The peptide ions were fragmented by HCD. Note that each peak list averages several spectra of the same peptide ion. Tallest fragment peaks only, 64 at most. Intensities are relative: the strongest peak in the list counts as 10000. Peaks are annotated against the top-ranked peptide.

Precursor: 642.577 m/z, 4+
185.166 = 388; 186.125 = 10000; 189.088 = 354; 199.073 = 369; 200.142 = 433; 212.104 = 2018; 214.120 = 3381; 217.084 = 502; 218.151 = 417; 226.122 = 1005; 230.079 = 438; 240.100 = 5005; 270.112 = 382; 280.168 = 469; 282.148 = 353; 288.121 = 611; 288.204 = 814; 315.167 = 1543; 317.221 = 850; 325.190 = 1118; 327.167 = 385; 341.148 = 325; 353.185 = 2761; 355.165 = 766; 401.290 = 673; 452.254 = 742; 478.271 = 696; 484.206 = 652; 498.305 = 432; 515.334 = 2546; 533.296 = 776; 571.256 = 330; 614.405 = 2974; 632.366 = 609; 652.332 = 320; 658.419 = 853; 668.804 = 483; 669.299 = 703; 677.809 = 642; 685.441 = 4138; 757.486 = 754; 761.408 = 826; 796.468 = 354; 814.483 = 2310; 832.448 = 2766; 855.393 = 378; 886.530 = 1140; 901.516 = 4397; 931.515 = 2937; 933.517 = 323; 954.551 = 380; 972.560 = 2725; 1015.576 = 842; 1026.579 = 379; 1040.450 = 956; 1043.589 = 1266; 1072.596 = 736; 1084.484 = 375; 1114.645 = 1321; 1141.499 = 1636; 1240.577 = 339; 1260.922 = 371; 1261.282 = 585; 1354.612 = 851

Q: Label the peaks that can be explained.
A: 288.204 y2; 401.290 y3; 515.334 y4; 614.405 y5; 685.441 y6; 814.483 y7; 901.516 y8; 972.560 y9; 1043.589 y10; 214.120 b2; 315.167 b3; 1354.612 b13; 677.809 b13²⁺; 498.305 y4-NH3; 796.468 y7-H2O; 954.551 y9-H2O; 478.271 y9-NH3²⁺; 668.804 b13-H2O²⁺; 669.299 b13-NH3²⁺; 186.125 a2; 189.088 int SE-CO; 199.073 int SE-H2O; 217.084 int SE; 230.079 int ND; 270.112 int ASE-H2O; 288.121 int ASE

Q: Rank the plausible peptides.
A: [Carbamidomethyl]-GVTPVHFDSANDGVAAASEAVNLLR
Assignment confidence: almost certain, 98%

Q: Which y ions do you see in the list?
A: y2, y3, y4, y5, y6, y7, y8, y9 and y10.